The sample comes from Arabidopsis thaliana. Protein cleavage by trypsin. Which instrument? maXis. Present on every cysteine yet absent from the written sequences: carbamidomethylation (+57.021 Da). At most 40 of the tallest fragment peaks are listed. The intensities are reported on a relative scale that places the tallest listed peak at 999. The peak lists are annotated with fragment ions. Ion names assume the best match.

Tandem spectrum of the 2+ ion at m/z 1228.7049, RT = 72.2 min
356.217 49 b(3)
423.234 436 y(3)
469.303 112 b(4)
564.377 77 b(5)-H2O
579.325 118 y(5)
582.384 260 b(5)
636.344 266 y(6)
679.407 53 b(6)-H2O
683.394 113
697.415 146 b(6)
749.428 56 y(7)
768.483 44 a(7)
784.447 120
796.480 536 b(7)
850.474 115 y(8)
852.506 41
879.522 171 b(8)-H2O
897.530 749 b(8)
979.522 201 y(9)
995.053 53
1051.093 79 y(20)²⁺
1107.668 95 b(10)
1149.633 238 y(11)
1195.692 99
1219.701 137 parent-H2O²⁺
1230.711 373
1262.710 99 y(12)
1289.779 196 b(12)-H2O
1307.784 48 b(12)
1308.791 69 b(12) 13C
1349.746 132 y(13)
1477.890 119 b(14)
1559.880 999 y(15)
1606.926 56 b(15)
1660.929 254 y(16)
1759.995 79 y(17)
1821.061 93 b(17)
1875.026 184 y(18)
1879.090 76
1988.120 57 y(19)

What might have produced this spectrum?
#1 ELLLLDVTPLSLGIETLGGVFTR	99%

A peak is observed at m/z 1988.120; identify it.
The peak at m/z 1988.120 comes from y(19), that is, the last 19 residues (LDVTPLSLGIETLGGVFTR), charge 1+.

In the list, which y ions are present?
y3, y5, y6, y7, y8, y9, y11, y12, y13, y15, y16, y17, y18, y19 and y20.